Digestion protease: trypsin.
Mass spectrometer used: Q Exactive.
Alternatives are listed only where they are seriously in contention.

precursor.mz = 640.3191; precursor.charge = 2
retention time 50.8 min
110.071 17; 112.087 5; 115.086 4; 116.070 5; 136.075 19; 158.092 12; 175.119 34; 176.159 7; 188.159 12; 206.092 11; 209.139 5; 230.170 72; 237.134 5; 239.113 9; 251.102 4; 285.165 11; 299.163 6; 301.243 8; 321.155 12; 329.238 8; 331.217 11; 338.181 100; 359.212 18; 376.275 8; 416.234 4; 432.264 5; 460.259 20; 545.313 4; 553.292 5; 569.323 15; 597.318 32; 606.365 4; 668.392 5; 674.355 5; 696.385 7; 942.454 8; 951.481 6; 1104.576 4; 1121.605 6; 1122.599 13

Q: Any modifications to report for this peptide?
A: Yes. Modification(s): a TMT 6/10/11-plex tag on the N-terminus.

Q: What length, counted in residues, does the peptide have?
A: Residue count: 8.

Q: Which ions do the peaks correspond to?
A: 175.119 (y1) | 338.181 (y2) | 359.212 (b1) | 460.259 (b2) | 597.318 (b3) | 696.385 (b4) | 942.454 (b6) | 158.092 (y1-NH3) | 321.155 (y2-NH3) | 331.217 (a1) | 432.264 (a2) | 569.323 (a3) | 668.392 (a4) | 209.139 (HV-CO internal) | 237.134 (HV internal) | 239.113 (TH internal) | 110.071 (Imm-H) | 112.087 (Imm-R-NH3) | 136.075 (Imm-Y) | 230.170 (intact tag)

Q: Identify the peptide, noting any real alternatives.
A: (tmt)-ETHVMDYR (prob. 99%)